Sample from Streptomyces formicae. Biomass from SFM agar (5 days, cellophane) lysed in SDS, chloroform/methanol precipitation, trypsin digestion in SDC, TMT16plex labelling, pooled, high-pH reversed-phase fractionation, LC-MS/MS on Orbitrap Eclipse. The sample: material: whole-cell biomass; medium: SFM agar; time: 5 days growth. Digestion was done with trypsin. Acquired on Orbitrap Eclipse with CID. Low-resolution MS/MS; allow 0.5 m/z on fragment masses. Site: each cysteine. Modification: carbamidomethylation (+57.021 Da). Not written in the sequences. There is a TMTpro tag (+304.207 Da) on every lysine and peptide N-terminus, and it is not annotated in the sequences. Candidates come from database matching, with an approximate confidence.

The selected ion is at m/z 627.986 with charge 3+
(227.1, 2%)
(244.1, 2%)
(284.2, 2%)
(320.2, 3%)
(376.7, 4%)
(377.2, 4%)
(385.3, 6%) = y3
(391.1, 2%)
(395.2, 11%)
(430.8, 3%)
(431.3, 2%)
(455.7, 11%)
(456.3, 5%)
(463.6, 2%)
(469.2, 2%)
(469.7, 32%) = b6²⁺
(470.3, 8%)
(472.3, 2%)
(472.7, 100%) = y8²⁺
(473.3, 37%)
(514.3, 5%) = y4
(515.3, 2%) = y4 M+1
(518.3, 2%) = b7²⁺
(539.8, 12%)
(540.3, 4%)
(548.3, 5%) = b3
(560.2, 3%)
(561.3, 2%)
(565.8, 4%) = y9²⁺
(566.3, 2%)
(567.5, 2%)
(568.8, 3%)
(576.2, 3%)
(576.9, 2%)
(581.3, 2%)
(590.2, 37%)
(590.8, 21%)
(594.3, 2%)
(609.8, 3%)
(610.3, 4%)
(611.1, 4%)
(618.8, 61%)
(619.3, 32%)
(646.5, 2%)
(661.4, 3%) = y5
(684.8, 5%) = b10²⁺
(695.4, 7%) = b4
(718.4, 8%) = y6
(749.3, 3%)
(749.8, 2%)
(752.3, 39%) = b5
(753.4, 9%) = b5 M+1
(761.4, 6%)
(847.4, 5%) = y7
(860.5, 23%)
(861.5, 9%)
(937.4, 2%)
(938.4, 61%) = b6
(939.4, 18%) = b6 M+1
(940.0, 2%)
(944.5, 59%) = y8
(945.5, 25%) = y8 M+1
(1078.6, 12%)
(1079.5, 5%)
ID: GGEFGWPEGFEPLR [0.99]
Modifications: only the fixed ones
Calculated monoisotopic mass: 1880.9382 Da
Bonds covered: 9 of 13
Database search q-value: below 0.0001
From protein: Ribosomal RNA small subunit methyltransferase D (KY5_5748, A0A291QGX7)
Precursor neutral mass: 1880.936 Da
Order taken from the database: G1-E3, P12-R14